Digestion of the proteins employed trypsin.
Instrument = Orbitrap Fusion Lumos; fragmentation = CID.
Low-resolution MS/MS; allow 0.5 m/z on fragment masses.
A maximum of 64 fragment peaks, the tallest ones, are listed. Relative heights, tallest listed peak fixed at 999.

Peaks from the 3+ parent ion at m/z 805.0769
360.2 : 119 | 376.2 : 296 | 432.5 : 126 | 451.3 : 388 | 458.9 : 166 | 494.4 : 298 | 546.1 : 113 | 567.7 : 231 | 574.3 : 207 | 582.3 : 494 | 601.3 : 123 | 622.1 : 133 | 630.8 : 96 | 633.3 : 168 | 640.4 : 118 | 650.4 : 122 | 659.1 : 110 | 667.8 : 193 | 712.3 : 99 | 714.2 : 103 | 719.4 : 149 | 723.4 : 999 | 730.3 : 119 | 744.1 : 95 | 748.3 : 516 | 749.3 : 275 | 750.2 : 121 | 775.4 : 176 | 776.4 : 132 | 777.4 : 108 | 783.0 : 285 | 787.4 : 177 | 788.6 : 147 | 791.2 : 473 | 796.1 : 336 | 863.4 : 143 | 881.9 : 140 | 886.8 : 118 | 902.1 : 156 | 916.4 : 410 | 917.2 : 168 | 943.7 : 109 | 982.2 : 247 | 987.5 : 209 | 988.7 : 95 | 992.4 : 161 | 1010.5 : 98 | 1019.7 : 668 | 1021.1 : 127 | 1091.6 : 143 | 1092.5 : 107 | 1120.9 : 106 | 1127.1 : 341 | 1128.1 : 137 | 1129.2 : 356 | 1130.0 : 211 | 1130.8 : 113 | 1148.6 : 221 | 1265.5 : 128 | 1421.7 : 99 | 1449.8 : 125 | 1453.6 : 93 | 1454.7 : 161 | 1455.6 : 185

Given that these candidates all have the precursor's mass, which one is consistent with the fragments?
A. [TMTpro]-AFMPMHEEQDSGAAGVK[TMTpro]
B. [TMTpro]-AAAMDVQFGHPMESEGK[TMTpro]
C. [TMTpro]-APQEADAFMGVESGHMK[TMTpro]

[TMTpro]-APQEADAFMGVESGHMK[TMTpro], labeled C. Matching the b and y ions to the spectrum gives 9 for A, 7 for B and 24 for C.

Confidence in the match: near certain, 99%
Fragment assignments: [(360.2, "y3^2+"), (376.2, "b1"), (451.3, "y1"), (567.7, "b8^2+"), (582.3, "y2"), (601.3, "b3"), (633.3, "b9^2+"), (640.4, "y9^2+"), (714.2, "y10^2+"), (719.4, "y3"), (730.3, "b4"), (776.4, "y4"), (863.4, "y5"), (916.4, "b15^2+ or b6"), (982.2, "b16^2+"), (987.5, "b7"), (988.7, "b7 M+1"), (992.4, "y6"), (1010.5, "y16-H2O^2+"), (1019.7, "y16^2+"), (1091.6, "y7"), (1092.5, "y7 M+1"), (1148.6, "y8"), (1265.5, "b9"), (1421.7, "b11")]